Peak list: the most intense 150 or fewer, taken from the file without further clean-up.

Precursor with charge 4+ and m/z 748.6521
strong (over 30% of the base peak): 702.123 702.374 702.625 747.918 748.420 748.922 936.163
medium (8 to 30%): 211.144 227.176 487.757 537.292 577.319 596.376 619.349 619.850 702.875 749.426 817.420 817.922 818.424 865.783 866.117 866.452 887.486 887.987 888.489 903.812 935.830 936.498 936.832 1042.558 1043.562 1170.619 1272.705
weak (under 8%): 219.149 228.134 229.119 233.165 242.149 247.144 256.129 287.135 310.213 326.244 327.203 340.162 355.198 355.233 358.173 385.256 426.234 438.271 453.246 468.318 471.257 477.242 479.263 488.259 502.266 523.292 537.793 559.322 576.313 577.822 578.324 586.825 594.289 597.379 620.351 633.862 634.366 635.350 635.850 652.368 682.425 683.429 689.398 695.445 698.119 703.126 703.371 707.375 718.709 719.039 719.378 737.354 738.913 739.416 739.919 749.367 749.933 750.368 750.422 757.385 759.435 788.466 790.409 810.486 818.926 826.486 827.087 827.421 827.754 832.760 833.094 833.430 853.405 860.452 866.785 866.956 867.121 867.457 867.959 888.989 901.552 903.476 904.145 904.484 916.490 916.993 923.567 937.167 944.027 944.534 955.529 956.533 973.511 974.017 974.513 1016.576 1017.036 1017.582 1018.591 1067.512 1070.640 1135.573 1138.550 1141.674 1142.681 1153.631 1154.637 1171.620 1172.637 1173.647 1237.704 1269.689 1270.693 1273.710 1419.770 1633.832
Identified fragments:
y6	737.354
y9	1067.512
y10	1138.550
y14	1633.832
y14(2+)	817.420
y16(2+)	916.490
y17(2+)	973.511
y19(3+)	718.709
y22(3+)	832.760
y23(3+)	865.783
y24(3+)	903.476
y25(3+)	935.830
y25(4+)	702.123
y25(4+) M+1	702.374
y25(4+) M+2	702.625
y25(4+) M+3	702.875
y19(3+) M+1	719.039
y19(3+) M+2	719.378
y14(2+) M+1	817.922
y14(2+) M+2	818.424
y14(2+) M+3	818.926
y22(3+) M+1	833.094
y22(3+) M+2	833.430
y23(3+) M+1	866.117
y23(3+) M+2	866.452
y23(3+) M+3	866.785
y24(3+) M+1	903.812
y24(3+) M+2	904.145
y24(3+) M+3	904.484
y16(2+) M+1	916.993
y25(3+) M+1	936.163
y25(3+) M+2	936.498
y25(3+) M+3	936.832
y17(2+) M+1	974.017
y17(2+) M+2	974.513
Best match: SVPLVQVDAHNVVPLWVASDKQEYAAR
Match probability: 0.99
Runners-up: none
PTMs: none
Formula: C135H211N37O40
Calculated monoisotopic mass: 2990.5614 Da
Intensity explained: 35%
Backbone bonds with an ion: 11 of 26
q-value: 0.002
Organism: Drosophila melanogaster
Neutral mass: 2990.579 Da
Order not shown by the fragments: S1-V2, Q6-D8, A9-H10, P14-V17, S19-K21, Q22-R27
Probably co-isolated: SPAVAFLQPSIPLR [z=2] - b3 256.129, b4 355.198, y3 385.256, b5 426.234, y6 682.425, y7 810.486, y8 923.567, y9 1070.640, y10 1141.674

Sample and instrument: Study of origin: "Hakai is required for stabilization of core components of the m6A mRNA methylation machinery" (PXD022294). Sample: Drosophila melanogaster. Conditions of this sample: strain: S2R+; material: cells; silac mix: Hakai knockdown (heavy) vs lacZ control knockdown (light), forward. Proteins were subjected to digestion with trypsin. Tandem mass spectra were obtained on Q Exactive Plus by means of HCD fragmentation.